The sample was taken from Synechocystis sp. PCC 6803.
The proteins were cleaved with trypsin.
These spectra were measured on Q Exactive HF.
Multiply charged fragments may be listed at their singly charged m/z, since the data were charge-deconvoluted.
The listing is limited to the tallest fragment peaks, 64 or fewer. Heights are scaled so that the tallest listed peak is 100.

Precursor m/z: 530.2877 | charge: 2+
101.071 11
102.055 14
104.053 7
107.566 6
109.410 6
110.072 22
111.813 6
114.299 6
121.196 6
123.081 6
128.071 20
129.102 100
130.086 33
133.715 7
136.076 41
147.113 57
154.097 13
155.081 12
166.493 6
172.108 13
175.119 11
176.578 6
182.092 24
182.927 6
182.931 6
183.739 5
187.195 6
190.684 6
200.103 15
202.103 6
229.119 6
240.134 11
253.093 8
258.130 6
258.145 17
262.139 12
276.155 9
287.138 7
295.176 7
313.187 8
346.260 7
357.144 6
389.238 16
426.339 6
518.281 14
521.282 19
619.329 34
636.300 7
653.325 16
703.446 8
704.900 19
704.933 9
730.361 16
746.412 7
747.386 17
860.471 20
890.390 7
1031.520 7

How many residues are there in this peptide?
9 residues.

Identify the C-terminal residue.
The residue is lysine (K).

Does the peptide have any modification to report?
No, nothing to report.

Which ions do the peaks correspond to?
y_1 +K 147.113, y_2 +E 276.155, y_3 +I 389.238, y_4 +E 518.281, y_5 +T 619.329, y_6 +Q 747.386, y_7 +L 860.471, b_2 +QA 200.103, b_3 +L 313.187, y_1-H2O 129.102, y_1-NH3 130.086, y_2-H2O 258.145, y_6-NH3 730.361, b_2-H2O 182.092, b_3-H2O 295.176, b_6-H2O 653.325, a_1 101.071, a_2 172.108, parent-H2O^2 521.282, immonium E 102.055

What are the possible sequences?
QALQTEIEK, 0.99

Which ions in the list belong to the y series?
y1, y2, y3, y4, y5, y6 and y7.

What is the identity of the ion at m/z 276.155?
Peak m/z 276.155 -> y_2: the last 2 residues (EK), charge 1+.

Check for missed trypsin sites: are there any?
None.